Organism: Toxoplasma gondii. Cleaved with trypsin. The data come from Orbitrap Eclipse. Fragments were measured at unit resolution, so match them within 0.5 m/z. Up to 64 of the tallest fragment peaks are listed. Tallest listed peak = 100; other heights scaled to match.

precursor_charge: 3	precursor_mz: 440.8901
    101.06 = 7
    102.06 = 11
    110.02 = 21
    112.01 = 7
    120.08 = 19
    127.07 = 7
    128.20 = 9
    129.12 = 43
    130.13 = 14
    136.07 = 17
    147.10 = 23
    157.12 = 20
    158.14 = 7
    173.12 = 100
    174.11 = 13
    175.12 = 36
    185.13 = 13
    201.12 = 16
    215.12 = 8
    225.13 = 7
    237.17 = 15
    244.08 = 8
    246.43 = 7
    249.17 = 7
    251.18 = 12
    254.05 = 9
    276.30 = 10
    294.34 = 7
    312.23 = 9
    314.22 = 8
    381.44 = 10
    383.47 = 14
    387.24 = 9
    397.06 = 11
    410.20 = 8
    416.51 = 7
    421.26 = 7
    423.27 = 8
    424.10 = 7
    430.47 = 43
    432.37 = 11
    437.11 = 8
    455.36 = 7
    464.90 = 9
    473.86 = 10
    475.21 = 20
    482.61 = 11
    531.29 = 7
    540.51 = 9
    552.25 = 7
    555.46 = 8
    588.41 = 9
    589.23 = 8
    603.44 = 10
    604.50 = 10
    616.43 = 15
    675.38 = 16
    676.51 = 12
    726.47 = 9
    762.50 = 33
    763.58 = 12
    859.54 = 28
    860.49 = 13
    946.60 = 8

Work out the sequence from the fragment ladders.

Since the precursor at m/z 440.8901 has charge 3+, its neutral mass is 1319.648 Da.

The y ions, taken from the C-terminus, build up from water plus a proton (19.018):
y1 175.12: +156.10 = R
y2 312.23: +137.11 = H
y3 475.21: +162.98 = Y
y4 588.41: +113.20 = L/I
y5 675.38: +86.97 = S
y6 762.50: +87.12 = S
y7 859.54: +97.04 = P
y8 946.60: +87.06 = S
Whole peptide (MH+) minus the last y ion: 374.06 = a stretch of undetermined residues

Together the steps give [374.06]SPSSLYHR, with each open stretch written as its mass. L = Leu or Ile.

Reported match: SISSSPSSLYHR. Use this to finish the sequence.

- SISS: calculated 374.180, observed 374.06
Total: 1319.647 Da calculated, 1319.648 Da from the precursor.

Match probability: 99%
Marked peaks: b2 2+ = 101.06; imm. H = 110.02; imm. Y = 136.07; a2 = 173.12; y1 = 175.12; b2 = 201.12; y2 = 312.23; y7-H2O 2+ = 421.26; y7 2+ = 430.47; y8-H2O 2+ = 464.90; y8 2+ = 473.86; y3 = 475.21; y4 = 588.41; y5 = 675.38; y6 = 762.50; y6 isotope = 763.58; y7 = 859.54; y7 isotope = 860.49; y8 = 946.60